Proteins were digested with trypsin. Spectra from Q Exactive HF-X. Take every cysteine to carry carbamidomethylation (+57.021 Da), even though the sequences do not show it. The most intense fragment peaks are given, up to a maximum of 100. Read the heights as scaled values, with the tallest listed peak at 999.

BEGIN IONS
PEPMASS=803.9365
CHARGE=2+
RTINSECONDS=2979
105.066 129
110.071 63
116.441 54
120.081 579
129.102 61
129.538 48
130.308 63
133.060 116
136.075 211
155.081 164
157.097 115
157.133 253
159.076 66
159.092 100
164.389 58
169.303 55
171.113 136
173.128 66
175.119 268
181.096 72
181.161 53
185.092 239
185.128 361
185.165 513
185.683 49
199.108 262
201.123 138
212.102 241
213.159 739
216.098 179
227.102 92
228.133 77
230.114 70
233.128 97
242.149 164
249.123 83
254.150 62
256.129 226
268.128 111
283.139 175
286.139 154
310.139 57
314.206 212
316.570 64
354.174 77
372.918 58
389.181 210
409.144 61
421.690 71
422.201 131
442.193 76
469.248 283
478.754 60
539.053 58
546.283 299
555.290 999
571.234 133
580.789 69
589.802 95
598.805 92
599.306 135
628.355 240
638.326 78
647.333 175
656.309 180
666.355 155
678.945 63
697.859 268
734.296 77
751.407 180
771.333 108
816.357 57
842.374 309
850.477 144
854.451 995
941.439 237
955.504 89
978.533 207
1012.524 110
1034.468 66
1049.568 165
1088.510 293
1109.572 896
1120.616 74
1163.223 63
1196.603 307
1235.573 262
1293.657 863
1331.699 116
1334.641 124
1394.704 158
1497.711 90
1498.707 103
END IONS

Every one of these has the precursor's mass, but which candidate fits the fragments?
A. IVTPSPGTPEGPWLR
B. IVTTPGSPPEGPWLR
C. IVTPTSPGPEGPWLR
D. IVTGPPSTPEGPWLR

Best fit: A
Ion matches (b and y): 15 for A, 10 for B, 12 for C and 11 for D.

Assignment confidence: 99%
Ions assigned: 175.119 -> y1, 628.355 -> y5, 854.451 -> y7, 955.504 -> y8, 1012.524 -> y9, 1109.572 -> y10, 555.290 -> y10^2, 1196.603 -> y11, 598.805 -> y11^2, 1293.657 -> y12, 647.333 -> y12^2, 1394.704 -> y13, 697.859 -> y13^2, 213.159 -> b2, 314.206 -> b3, 469.248 -> y8-H2O^2, 546.283 -> y10-H2O^2, 589.802 -> y11-H2O^2, 638.326 -> y12-H2O^2, 185.165 -> a2, 155.081 -> internal PG, 157.097 -> internal PS-CO, 159.076 -> internal GT, 171.113 -> internal TP-CO, 173.128 -> internal VT-CO, 181.096 -> internal TP-H2O, 185.092 -> internal PS, 199.108 -> internal TP, 201.123 -> internal VT, 227.102 -> internal PE, 256.129 -> internal PGT, 268.128 -> internal TPS-H2O, 286.139 -> internal TPS, 159.092 -> W immonium, 599.306 -> y11^2 M+1